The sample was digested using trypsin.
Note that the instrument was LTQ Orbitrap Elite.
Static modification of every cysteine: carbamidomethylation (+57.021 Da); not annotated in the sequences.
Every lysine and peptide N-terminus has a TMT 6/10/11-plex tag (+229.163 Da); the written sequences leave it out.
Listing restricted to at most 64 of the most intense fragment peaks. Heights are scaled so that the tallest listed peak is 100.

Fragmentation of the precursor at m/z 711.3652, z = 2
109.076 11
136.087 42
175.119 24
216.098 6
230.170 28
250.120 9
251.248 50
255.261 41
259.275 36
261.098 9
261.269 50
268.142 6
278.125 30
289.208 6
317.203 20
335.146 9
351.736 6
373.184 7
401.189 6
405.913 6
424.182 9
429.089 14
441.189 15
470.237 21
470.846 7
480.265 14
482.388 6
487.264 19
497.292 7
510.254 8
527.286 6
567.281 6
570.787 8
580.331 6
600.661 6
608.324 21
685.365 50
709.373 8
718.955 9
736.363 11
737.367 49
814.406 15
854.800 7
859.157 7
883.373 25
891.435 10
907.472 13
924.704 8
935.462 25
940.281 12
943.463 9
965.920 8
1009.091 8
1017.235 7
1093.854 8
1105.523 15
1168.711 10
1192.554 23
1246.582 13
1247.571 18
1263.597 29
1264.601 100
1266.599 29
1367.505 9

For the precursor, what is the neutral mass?
1420.716 Da, i.e. (m/z − 1.00728) × 2.

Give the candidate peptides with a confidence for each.
SYQEPTPSQR
Confidence: 0.99

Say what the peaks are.
y1 (175.119), cleaved tag (230.170), a1 (289.208), b1 (317.203), y3-NH3 (373.184), y4-NH3 (470.237), b2 (480.265), y4 (487.264), a3 (580.331), b3 (608.324), y6 (685.365), a4 (709.373), b4 (737.367), y7 (814.406), a6 (907.472), b6 (935.462), y9 (1105.523)

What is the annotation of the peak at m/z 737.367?
The m/z 737.367 peak is b4, meaning the first 4 residues (SYQE), charge 1+.

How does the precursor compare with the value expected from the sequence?
Theory gives m/z 711.3648; the error is then +0.6 ppm.

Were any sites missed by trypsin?
None were missed.

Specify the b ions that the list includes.
b1, b2, b3, b4 and b6.